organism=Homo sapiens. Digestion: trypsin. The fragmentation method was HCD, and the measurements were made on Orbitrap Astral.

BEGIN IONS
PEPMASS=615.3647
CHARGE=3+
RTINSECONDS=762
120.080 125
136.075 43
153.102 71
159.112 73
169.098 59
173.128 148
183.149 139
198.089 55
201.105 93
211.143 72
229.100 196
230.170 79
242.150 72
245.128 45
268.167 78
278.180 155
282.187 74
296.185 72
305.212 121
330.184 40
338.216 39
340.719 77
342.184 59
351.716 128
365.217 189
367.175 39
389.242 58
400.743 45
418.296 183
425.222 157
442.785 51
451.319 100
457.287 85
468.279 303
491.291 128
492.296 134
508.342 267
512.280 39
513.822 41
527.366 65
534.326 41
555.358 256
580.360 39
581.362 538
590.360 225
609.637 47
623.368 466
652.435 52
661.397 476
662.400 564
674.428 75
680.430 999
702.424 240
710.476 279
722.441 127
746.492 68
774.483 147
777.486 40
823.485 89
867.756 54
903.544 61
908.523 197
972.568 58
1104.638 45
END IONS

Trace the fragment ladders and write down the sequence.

A precursor at m/z 615.3647 with charge 3+ means a neutral mass of 1843.072 Da.

Beginning at water plus a proton (19.018), read the y ions from the C-terminus:
y1 451.319: +432.301 = K(+304.21)
y2 508.342: +57.023 = G
y3 623.368: +115.026 = D
y4 722.441: +99.073 = V
y5 823.485: +101.044 = T
Last y ion to whole peptide (MH+): 1020.59 = a gap of unknown composition

b series read N-terminus first; origin at a proton (1.007):
b1 468.279: +467.272 = Y with the terminal +304.21
b2 581.362: +113.083 = L/I
b3 680.430: +99.068 = V
b4 777.486: +97.056 = P
b5 908.523: +131.037 = M

The complement of y 823.485 lies 113.08 from b 908.523: L/I

Sequence matched: (tmtpro)-YIVPMLTVDGK(tmtpro) (theoretical mass 1843.077 Da). Caveat: nothing in these steps tells L from I.

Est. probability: 99%
Peak annotations:
ion	m/z
y1	451.32
y2	508.34
y3	623.37
y4	722.44
y5	823.49
b1	468.28
b2	581.36
b3	680.43
b4	777.49
b5	908.52
b7-H2O	1104.64
a3	652.44
int(PML)	342.18
Imm-Y	136.08
intact tag	305.21